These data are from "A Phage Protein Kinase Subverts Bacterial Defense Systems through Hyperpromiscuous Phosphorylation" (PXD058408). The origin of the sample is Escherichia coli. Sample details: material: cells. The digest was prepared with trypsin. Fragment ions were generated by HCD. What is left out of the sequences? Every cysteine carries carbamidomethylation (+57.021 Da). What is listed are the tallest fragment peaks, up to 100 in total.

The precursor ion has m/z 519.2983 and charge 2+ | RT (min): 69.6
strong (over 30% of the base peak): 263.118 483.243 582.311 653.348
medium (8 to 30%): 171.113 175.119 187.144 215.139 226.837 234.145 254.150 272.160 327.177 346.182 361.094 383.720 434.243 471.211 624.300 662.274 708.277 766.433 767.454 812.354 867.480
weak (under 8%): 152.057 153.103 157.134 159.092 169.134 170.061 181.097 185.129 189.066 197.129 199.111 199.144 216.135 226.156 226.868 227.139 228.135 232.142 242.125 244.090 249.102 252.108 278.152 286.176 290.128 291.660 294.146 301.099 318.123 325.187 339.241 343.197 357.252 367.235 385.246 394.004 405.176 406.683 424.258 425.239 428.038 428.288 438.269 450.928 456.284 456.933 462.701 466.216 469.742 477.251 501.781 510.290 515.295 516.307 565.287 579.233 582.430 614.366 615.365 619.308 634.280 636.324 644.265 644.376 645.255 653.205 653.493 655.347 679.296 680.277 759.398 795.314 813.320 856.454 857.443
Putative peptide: GLTIAVHNGR
Estimated confidence: 0.99
Also possible: none
PTMs: none
Formula: C44H76N16O13
Calculated monoisotopic mass: 1036.5778 Da
Precursor mass error: +4.1 ppm
Bond coverage: 8 of 9
Source protein: Small ribosomal subunit protein uS19 (rpsS, P0A7U5)
Position in protein: 46-55
Species: Escherichia coli
Observed mass: 1036.582 Da
Fragment matches: y1 +R = 175.119; y2 +G = 232.142; y3 +N = 346.182; y4 +H = 483.243; y5 +V = 582.311; y5^2 = 291.660; y6 +A = 653.348; y6^2 = 327.177; y7 +I = 766.433; y7^2 = 383.720; y8 +T = 867.480; y8^2 = 434.243; b2 +GL = 171.113; b3 +T = 272.160; b4 +I = 385.246; b5 +A = 456.284; y4-17 = 466.216; y5-17 = 565.287; y6-17 = 636.324; y8-18^2 = 425.239; b2-18 = 153.103; b3-18 = 254.150; b4-18 = 367.235; b5-18 = 438.269; a4 = 357.252; a5 = 428.288; p-18^2 = 510.290; internal IA-28 = 157.134; internal IA = 185.129; internal LT-28 = 187.144; internal LT-18 = 197.129; internal LT = 215.139; internal HN = 252.108; internal TIA = 286.176